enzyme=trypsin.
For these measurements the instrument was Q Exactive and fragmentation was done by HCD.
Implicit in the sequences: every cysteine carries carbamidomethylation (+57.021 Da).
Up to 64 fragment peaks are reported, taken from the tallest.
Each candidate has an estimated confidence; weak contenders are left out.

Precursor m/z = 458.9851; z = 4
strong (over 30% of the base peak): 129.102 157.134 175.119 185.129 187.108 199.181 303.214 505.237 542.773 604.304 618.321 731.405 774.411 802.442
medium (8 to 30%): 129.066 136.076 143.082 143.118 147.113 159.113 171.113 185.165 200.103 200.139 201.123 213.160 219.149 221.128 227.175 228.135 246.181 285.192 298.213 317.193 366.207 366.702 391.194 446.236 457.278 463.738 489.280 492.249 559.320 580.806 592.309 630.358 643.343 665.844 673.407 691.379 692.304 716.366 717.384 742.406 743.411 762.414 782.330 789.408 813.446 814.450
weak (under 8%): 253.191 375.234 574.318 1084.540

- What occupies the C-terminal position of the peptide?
  The residue is arginine (R).

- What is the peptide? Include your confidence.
  AGSSVTFVTGHEEIDKR
Confidence: firm

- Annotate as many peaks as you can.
  - y2, 303.21
- y9++, 542.77
- y1, 175.12
- y10++, 592.31
- y12++, 716.37
- y5-NH3, 643.34
- y11++, 665.84
- y8++, 492.25
- y7++, 463.74
- y6, 789.41
- b2, 129.07
- y9, 1084.54
Further peaks fit a co-eluting peptide: KQASEVVALEAAR (3+), giving y3 317.19, y4 446.24, y5 559.32, y6 630.36, b7 742.41, b8 813.45